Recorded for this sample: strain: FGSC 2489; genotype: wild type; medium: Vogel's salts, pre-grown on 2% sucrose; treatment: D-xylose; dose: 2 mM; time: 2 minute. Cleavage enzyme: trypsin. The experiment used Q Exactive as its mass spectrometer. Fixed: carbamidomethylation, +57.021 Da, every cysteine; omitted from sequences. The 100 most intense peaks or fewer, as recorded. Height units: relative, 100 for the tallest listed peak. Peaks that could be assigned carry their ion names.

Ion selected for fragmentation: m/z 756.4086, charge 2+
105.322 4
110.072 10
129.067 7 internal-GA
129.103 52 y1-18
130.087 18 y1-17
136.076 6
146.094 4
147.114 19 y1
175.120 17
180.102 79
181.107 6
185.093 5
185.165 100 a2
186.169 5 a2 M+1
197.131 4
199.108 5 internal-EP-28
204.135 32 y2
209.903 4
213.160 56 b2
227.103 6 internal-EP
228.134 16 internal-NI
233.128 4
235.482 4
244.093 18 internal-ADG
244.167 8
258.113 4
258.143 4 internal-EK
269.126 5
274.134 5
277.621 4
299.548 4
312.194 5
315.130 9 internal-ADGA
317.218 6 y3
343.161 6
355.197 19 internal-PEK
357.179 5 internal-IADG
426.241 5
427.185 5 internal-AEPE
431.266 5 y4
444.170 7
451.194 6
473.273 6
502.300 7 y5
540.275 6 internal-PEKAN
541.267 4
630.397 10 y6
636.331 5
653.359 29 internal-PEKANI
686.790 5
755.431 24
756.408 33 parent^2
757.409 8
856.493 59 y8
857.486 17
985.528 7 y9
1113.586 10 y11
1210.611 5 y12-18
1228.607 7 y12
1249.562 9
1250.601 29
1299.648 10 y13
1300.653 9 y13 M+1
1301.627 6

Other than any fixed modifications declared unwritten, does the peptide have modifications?
None.

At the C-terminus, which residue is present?
Lysine, symbol K.

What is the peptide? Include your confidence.
1) VIADGAEPEKANIGK [0.99]

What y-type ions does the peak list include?
y1, y2, y3, y4, y5, y6, y8, y9, y11, y12 and y13.